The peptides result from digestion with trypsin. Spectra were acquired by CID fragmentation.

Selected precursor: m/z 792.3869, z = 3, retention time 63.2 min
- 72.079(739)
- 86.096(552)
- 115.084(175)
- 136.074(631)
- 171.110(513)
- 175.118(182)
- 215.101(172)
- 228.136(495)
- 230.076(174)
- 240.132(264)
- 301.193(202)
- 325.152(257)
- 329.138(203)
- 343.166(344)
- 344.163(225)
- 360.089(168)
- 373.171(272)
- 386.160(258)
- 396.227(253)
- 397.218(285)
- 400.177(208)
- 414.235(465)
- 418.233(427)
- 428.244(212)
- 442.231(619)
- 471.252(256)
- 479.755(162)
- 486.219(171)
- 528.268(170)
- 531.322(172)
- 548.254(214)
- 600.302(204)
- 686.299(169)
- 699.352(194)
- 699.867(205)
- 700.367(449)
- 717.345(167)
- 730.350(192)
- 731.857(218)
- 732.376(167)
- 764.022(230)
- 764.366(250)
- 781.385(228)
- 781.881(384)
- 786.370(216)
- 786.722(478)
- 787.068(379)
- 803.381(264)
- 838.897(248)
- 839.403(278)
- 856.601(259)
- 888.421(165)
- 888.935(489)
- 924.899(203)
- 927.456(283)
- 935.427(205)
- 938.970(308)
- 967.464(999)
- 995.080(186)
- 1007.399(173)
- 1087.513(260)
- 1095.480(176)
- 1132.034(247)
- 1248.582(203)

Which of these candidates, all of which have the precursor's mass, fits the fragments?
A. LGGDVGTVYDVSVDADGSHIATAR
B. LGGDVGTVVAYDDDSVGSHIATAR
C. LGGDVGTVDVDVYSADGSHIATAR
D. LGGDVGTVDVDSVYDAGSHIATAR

C, peptide LGGDVGTVDVDVYSADGSHIATAR.

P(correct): 99%
Peak annotations:
- imm V, 72.079
- imm L/I, 86.096
- imm Y, 136.074
- b2, 171.110
- y1, 175.118
- internal DV, 215.101
- b3, 228.136
- internal GGD, 230.076
- b4-H2O, 325.152
- b4, 343.166
- internal DVGT, 373.171
- a5, 414.235
- y4, 418.233
- b5, 442.231
- y5, 531.322
- b7, 600.302
- y14 2+, 731.857
- y15 2+, 781.385
- y15 2+ M+1, 781.881
- precursor-H2O 3+, 786.370
- precursor-NH3 3+, 786.722
- y16 2+, 838.897
- y16 2+ M+1, 839.403
- y17 2+, 888.421
- y9, 927.456
- y18 2+, 938.970
- y19 2+, 967.464
- y12, 1248.582